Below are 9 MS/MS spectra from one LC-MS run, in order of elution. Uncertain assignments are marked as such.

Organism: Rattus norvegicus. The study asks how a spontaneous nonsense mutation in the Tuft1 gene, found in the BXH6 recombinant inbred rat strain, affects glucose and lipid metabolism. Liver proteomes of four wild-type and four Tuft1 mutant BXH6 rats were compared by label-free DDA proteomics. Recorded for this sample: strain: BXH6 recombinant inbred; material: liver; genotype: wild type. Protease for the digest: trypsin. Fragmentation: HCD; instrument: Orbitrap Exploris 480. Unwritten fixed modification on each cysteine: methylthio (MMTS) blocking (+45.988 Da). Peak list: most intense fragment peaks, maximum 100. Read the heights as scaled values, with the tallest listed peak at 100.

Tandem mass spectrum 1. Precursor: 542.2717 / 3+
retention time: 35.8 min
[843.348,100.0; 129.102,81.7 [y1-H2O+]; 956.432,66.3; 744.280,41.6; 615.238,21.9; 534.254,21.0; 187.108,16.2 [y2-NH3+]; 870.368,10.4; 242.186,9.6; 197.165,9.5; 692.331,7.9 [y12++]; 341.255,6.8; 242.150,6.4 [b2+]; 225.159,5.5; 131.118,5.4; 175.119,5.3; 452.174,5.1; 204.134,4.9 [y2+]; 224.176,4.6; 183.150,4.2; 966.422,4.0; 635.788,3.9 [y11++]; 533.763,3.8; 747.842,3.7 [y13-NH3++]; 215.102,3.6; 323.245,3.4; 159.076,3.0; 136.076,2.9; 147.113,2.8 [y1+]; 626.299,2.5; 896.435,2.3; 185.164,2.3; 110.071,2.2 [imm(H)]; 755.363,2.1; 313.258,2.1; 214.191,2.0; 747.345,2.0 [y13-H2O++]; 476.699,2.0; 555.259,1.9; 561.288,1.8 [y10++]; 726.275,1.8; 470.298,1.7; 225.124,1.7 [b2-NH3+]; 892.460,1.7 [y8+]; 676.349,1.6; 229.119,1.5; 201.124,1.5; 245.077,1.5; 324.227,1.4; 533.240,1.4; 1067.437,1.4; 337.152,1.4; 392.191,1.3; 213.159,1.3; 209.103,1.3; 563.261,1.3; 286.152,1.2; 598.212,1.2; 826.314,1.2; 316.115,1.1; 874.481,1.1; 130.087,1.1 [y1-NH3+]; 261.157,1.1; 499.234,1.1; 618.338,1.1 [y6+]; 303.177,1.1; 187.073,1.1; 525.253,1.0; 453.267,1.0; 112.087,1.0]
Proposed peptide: LQICTQHHTEAIGK
Confidence: probable
Protein: Oxysterol-binding protein (Osbpl11, A6IRL8)
Protein positions: 161-174
Probably co-isolated: KLVEYCQR (2+, m/z 542.77): y1+ 175.12, b2+ 242.19, y2+ 303.18, b3+ 341.26, y3+ 452.17, b4+ 470.30, y4+ 615.24, y5+ 744.28, y6+ 843.35, y7+ 956.43

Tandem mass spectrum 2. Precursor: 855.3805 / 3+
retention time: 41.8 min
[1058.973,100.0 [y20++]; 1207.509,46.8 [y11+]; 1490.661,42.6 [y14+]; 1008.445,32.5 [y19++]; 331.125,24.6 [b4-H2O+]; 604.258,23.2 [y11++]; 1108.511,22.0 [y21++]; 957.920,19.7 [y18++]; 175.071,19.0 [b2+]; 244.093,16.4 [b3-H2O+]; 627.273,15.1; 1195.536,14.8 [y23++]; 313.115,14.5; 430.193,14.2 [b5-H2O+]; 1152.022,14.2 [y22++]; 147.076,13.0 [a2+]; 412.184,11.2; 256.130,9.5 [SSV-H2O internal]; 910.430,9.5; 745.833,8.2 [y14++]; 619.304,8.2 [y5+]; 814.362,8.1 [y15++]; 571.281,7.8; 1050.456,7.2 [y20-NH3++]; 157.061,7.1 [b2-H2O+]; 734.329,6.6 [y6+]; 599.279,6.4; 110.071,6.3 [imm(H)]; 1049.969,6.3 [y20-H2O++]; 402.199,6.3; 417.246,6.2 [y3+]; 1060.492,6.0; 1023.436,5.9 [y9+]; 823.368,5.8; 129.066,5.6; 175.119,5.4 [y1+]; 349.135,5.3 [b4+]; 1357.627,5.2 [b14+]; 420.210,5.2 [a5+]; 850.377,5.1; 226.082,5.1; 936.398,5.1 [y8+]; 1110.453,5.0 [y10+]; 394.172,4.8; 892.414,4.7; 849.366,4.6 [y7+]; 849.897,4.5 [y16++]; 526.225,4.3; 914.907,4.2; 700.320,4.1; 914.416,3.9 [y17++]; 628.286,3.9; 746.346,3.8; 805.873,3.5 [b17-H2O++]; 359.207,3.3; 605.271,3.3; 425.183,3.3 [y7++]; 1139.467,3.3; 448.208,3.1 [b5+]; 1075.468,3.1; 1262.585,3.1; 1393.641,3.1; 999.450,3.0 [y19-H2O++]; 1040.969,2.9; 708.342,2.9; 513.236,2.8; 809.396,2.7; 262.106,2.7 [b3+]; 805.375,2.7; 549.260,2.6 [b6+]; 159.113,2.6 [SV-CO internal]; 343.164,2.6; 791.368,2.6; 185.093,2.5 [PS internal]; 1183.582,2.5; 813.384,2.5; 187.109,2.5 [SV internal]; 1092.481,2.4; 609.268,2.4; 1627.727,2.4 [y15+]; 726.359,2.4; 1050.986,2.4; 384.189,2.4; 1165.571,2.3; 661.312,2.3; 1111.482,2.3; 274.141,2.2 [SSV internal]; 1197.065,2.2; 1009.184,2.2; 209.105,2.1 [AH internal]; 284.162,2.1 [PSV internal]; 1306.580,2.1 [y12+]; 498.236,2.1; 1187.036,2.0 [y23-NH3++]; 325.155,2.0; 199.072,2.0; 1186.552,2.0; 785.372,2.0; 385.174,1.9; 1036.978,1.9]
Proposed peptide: SSSSVTTSEAHPSVPSSSDDSDLER
Confidence: confident

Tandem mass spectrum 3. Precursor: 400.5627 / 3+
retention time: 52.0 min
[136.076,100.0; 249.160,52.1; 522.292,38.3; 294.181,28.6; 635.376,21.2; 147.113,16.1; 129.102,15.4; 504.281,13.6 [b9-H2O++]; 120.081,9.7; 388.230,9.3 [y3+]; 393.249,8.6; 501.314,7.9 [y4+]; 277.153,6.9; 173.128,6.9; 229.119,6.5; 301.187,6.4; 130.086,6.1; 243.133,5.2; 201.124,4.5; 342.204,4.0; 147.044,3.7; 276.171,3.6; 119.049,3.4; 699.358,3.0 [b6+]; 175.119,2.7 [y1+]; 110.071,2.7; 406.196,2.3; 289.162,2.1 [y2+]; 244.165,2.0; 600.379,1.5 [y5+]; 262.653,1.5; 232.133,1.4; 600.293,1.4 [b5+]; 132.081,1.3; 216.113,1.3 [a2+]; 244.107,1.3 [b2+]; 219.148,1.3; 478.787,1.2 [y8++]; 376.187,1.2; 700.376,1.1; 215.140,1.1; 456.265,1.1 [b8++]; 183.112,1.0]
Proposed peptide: GWKPMVIVNR
Confidence: probable

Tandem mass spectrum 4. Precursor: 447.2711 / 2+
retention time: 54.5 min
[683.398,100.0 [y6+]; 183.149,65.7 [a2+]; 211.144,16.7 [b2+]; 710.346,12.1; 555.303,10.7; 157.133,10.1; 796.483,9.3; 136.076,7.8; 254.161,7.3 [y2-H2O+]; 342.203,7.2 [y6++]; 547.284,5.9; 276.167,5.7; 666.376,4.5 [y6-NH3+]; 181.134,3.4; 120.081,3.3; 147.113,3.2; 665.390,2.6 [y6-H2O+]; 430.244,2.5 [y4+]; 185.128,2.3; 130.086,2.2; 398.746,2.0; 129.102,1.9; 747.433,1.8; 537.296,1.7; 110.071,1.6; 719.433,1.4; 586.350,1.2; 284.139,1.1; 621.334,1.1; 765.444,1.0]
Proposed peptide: LPRPTGPR
Confidence: unlikely
Also possible: PWKVHVK - unlikely
The fragments do not clearly separate these candidates.

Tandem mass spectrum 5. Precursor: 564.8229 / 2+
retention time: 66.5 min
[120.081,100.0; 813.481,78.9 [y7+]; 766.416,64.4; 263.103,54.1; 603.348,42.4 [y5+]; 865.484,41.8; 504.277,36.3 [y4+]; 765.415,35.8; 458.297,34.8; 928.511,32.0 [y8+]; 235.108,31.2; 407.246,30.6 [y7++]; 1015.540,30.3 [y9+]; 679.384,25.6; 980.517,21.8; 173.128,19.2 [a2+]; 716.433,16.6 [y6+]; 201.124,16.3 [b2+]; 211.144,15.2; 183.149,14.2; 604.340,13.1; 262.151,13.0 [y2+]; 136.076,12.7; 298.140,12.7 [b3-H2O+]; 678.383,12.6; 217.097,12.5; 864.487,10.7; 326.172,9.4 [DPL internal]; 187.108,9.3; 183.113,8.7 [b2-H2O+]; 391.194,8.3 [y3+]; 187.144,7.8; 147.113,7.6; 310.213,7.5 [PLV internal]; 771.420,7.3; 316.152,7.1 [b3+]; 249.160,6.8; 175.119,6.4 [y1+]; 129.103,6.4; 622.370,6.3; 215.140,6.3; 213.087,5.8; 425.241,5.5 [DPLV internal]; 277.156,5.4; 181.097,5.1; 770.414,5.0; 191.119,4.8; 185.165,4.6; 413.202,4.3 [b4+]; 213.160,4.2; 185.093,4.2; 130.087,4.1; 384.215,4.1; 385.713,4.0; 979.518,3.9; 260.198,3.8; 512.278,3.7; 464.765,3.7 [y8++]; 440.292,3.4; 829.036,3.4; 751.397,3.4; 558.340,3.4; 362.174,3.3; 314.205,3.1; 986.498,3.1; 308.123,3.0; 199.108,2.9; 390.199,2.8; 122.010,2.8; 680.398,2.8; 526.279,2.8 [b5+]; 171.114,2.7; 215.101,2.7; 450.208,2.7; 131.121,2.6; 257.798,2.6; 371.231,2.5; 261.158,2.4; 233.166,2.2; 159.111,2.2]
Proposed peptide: LSDPLVLESR
Confidence: probable
Protein: Protein transport protein Sec16B (Sec16b, Q75N33)
Protein positions: 673-682
Probably co-isolated: FDVSGYPTIK (2+, m/z 563.80): y1+ 147.11, y2+ 260.20, b2+ 263.10, b3+ 362.17, y4+ 458.30, y6+ 678.38, y7+ 765.42, y8+ 864.49

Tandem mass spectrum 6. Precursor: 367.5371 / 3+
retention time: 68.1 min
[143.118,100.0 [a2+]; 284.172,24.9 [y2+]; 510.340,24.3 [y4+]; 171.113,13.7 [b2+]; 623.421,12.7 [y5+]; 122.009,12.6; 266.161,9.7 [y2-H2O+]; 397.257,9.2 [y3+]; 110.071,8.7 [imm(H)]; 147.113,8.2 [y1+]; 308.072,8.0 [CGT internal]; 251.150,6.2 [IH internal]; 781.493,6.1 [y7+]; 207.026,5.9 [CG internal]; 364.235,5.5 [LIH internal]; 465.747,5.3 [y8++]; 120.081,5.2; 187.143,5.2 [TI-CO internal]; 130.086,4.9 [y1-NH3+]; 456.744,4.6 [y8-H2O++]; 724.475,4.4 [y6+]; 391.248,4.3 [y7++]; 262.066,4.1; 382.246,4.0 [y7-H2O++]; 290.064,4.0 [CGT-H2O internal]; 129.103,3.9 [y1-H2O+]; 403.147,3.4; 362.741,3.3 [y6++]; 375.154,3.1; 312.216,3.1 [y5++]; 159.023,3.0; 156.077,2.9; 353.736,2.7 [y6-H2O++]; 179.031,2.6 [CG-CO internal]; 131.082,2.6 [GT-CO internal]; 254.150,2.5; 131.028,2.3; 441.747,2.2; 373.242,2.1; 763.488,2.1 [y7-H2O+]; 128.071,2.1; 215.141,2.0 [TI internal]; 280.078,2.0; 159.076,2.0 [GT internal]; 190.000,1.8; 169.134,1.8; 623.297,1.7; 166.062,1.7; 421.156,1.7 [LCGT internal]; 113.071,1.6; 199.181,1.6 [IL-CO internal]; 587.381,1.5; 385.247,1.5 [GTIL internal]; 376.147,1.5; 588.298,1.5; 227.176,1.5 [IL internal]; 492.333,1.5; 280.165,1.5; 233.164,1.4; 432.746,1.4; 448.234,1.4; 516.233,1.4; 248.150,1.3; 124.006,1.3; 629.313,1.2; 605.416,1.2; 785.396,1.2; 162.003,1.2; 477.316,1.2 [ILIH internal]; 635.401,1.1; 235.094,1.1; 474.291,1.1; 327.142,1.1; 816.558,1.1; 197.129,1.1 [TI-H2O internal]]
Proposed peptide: GLCGTILIHK
Confidence: confident
Protein: Triokinase/FMN cyclase (Tkfc, Q4KLZ6)
Protein positions: 153-162

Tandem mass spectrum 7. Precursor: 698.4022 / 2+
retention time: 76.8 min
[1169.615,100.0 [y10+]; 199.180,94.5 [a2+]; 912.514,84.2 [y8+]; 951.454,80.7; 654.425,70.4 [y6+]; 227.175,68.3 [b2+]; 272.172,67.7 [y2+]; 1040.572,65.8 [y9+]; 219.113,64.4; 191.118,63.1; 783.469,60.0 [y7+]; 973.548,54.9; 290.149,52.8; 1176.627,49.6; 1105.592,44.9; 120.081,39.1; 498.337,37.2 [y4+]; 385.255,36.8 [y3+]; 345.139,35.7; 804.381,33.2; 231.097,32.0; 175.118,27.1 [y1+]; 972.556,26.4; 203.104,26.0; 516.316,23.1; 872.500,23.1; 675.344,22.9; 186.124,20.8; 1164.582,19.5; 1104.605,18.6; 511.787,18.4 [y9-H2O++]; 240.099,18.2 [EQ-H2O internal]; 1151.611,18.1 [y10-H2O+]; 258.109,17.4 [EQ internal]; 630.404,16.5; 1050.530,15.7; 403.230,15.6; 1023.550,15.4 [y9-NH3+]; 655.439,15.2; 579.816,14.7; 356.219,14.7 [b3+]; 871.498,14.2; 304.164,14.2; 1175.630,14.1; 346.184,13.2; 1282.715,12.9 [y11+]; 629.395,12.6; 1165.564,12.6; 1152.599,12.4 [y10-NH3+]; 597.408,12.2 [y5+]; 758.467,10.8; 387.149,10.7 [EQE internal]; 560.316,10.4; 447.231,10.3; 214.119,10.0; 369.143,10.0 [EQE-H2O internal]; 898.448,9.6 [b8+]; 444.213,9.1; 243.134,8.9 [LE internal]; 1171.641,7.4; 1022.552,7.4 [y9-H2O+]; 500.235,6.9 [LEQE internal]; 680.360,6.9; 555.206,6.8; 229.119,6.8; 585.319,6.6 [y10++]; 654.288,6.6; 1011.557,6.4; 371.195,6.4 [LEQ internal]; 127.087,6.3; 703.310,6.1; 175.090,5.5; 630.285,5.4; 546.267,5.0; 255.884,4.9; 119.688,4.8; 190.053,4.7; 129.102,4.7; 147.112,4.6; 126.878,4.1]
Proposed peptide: ILEQEEGVLLPR
Confidence: confident
Protein: 5-oxoprolinase (Oplah, P97608)
Protein positions: 54-65
Probably co-isolated: TENVFEDLTGNR (2+, m/z 697.83): b2+ 231.10, b3+ 345.14, y3+ 346.18, y4+ 447.23, y5+ 560.32, y6+ 675.34, y7+ 804.38, y8+ 951.45

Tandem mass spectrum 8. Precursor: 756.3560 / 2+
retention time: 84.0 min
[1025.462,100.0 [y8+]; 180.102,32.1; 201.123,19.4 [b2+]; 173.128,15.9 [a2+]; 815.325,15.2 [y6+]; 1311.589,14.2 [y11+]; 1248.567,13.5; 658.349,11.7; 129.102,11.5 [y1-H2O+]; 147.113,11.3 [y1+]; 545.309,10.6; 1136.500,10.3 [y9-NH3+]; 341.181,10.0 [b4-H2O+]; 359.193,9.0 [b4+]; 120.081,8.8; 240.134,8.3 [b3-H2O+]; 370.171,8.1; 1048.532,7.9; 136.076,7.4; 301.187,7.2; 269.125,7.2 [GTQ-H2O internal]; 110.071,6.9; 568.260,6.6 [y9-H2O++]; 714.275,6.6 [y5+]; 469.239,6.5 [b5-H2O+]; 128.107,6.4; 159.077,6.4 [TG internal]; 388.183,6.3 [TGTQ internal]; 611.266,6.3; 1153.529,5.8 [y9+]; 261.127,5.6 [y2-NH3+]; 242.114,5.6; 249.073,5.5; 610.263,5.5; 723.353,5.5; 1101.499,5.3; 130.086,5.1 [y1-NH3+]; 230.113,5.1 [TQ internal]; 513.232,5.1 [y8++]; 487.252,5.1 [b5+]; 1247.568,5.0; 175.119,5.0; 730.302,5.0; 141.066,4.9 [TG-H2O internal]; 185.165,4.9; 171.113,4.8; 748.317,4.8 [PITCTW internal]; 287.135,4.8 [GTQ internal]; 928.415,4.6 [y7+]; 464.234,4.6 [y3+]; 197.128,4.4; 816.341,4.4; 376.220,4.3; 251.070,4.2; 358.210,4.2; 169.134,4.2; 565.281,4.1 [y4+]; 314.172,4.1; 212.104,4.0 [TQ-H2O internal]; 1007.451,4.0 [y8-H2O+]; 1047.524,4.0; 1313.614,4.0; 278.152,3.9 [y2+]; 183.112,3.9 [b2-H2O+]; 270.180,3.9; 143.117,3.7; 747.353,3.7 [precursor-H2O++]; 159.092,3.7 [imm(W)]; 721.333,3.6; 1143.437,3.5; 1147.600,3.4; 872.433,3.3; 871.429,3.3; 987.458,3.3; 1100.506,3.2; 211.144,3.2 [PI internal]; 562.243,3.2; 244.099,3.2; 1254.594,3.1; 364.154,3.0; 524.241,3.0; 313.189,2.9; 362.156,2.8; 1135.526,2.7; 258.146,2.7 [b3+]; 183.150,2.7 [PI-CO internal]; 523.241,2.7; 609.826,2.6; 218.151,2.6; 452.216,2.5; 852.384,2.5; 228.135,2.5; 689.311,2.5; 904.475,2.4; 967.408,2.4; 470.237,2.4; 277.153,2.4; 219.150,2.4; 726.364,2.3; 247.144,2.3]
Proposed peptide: VTGTQPITCTWMK
Confidence: confident
Protein: Myosin light chain kinase, smooth muscle (Mylk, D3ZFU9)
Protein positions: 1304-1316

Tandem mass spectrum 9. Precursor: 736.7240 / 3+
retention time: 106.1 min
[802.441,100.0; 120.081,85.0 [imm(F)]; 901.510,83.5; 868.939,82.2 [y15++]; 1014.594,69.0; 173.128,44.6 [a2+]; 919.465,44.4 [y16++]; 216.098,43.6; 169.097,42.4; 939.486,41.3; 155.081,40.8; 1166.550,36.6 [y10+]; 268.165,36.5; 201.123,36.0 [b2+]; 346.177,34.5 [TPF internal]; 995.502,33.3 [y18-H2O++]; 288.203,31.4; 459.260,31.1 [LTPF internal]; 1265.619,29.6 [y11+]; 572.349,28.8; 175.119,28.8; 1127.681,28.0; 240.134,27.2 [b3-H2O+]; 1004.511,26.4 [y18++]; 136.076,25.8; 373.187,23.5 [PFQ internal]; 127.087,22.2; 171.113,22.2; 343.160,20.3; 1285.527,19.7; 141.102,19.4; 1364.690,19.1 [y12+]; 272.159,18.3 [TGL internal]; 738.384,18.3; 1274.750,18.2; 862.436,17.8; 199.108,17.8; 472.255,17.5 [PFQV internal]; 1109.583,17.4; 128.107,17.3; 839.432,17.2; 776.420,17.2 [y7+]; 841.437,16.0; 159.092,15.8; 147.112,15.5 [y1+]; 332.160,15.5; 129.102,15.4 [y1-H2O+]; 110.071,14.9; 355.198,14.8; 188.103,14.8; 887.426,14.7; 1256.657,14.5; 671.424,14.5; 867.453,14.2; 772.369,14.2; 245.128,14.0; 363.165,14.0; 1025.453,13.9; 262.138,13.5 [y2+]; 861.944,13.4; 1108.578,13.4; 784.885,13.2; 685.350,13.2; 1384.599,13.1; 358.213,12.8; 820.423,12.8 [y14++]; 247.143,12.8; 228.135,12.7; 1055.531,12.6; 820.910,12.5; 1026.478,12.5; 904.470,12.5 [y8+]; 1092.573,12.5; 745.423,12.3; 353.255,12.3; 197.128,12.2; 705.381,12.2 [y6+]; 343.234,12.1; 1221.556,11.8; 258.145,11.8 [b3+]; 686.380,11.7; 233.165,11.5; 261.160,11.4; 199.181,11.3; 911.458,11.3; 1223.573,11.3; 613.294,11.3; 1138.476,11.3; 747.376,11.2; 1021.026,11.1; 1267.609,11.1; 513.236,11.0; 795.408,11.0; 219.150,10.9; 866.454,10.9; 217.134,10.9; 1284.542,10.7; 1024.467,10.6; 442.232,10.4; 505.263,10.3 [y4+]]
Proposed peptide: VTGLTPFQVVCLQASLKDDK
Confidence: confident
Protein: Bile acid-CoA:amino acid N-acyltransferase (Baat, Q63276)
Protein positions: 21-40